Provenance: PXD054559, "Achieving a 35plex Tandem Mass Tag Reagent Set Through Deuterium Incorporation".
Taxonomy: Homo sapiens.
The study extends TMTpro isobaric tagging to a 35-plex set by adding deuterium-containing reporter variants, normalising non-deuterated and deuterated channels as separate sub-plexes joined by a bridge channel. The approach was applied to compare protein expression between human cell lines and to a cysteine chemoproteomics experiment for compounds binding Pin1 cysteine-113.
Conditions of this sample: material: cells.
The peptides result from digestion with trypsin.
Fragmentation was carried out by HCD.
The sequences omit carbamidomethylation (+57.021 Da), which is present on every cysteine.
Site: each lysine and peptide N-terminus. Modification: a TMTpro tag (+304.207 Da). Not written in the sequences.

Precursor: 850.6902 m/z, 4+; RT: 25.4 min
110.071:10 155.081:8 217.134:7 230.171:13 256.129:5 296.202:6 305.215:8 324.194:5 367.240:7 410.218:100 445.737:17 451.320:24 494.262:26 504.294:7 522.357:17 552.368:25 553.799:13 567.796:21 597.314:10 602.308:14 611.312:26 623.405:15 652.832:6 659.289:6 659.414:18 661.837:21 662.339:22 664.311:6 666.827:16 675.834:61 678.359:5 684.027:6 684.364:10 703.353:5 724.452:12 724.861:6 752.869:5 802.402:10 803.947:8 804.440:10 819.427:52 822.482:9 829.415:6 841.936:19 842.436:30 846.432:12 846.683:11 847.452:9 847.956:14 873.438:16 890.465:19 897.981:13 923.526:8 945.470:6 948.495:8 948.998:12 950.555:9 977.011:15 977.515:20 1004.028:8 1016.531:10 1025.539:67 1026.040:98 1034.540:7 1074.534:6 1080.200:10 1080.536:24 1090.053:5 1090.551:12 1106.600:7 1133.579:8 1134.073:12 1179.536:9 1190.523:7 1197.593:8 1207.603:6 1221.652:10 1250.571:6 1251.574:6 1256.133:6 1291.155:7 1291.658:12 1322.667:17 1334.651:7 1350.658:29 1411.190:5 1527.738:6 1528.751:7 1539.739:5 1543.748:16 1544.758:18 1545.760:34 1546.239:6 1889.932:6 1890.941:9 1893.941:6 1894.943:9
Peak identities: 451.32 y1 +K; 552.37 y2 +T; 623.41 y3 +A; 724.45 y4 +T; 950.56 y6 +PE; 803.95 y12^2; 847.45 y13^2 +S; 897.98 y14^2 +T; 948.50 y15^2 +T; 977.01 y16^2 +G; 1025.54 y17^2 +P; 684.03 y17^3; 1133.58 y19^2 +SE; 1291.16 y22^2 +APF; 324.19 b3^2 +RGE; 819.43 b5 +GD; 410.22 b5^2; 890.47 b6 +A; 445.74 b6^2; 494.26 b7^2 +P; 567.80 b8^2 +F; 611.31 b9^2 +S; 1350.66 b10 +E; 675.83 b10^2; 752.87 b12^2 +PG; 1106.60 y8-H2O; 553.80 y8-H2O^2; 1016.53 y17-H2O^2; 802.40 b5-NH3; 873.44 b6-NH3; 602.31 b9-H2O^2; 666.83 b10-H2O^2; 1322.67 a10; 846.43 precursor-NH3^4; 155.08 internal-PG; 256.13 internal-PGT; 305.22 whole tag; 684.36 y17^3 iso1; 846.68 precursor-NH3^4 iso1; 847.96 y13^2 iso1; 949.00 y15^2 iso1; 977.52 y16^2 iso1; 1026.04 y17^2 iso1; 1134.07 y19^2 iso1; 1291.66 y22^2 iso1
Assignment: RGEGDAPFSEPGTTSTQRPSSPETATK [firm, 99%]
Modified residues: only the fixed ones
Formula: C131[13C]14H233N37[15N]4O52
Error: +3.5 ppm
Backbone bonds with an ion: 17 of 26
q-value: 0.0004
Protein: Serine/arginine repetitive matrix protein 2 (SRRM2, Q9UQ35)
Residues: 303-329
Organism: Homo sapiens
Neutral mass: 3398.732 Da
Residues the ladder does not order: R1-E3, G4-D5, T16-S21, P22-E23